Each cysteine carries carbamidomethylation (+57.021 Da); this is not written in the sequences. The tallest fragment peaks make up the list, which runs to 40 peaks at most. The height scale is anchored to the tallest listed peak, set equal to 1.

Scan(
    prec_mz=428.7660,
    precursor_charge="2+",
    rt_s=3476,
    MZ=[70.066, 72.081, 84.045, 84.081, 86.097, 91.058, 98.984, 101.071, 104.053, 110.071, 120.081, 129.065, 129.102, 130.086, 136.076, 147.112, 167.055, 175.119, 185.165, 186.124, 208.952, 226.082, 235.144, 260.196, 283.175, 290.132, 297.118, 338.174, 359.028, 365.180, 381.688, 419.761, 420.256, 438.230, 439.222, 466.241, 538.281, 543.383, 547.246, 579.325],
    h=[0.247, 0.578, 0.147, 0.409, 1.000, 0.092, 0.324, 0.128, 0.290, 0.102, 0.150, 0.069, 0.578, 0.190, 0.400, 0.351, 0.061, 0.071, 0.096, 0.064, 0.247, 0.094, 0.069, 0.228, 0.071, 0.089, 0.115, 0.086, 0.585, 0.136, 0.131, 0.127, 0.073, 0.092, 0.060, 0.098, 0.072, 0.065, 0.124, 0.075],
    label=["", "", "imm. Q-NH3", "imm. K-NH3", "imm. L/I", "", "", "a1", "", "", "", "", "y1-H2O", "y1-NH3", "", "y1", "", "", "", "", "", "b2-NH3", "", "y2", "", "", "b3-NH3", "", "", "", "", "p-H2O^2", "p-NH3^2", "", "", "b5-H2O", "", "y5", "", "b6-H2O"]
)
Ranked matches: {"QNAIGILK": "fairly high, 90%"}
Modified residues: none
Chemical formula: C38H69N11O11
Theoretical neutral mass: 855.5178 Da
Mass error: -0.4 ppm
Bond coverage: 3 of 7
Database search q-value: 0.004

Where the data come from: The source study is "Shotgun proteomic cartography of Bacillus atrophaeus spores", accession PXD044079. The origin of the sample is Bacillus atrophaeus ATCC 9372. Spore proteins briefly migrated on SDS-PAGE, excised as a single band, trypsin digested, and analysed by LC-MS/MS on a Q Exactive HF. Sample conditions: strain: ATCC 9372; material: spores; extract: SDS-PAGE single band, trypsin digest. The enzyme used for digestion was trypsin. Instrument of acquisition: Q Exactive HF.